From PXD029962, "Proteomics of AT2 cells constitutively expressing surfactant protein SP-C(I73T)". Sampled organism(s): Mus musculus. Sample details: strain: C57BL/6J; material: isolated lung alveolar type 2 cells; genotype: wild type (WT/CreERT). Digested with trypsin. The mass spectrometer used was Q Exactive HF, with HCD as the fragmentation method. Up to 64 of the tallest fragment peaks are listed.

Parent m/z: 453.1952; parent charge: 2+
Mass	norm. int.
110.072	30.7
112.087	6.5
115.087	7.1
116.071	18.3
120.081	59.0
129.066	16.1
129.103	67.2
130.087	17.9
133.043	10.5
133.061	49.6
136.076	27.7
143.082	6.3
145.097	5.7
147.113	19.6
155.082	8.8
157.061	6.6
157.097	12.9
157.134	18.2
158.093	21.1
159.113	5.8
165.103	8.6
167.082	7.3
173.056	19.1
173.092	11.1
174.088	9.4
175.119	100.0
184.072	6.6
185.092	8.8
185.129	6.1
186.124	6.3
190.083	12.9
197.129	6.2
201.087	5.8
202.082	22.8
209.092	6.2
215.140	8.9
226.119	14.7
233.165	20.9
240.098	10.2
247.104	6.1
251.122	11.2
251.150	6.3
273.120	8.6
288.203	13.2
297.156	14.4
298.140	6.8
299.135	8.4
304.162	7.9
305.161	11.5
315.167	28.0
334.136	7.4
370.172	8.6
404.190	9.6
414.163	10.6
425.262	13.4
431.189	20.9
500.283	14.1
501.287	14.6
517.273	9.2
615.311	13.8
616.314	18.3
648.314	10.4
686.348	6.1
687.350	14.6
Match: NSLC[Carbamidomethyl]PSGGN
P(correct): 0.99
Theoretical neutral mass: 904.3709 Da
Mass error: +5.5 ppm
Bond coverage: 7 of 8
From protein: CD81 antigen (Cd81, P35762)
Location: 172-180
Species: Mus musculus
Termini: one end was not made by the enzyme
Order not fixed by the main ion series: N1-S2
Fragment assignments: {"Imm-C(cam)": 133.043, "y_1": 133.061, "y_2-NH3": 173.056, "a_2": 174.088, "b_2-H2O": 184.072, "y_2": 190.083, "b_2": 202.082, "y_3": 247.104, "b_3-H2O": 297.156, "b_3-NH3": 298.140, "internal-PSGG": 299.135, "b_3": 315.167, "y_4": 334.136, "y_5-NH3": 414.163, "y_5": 431.189}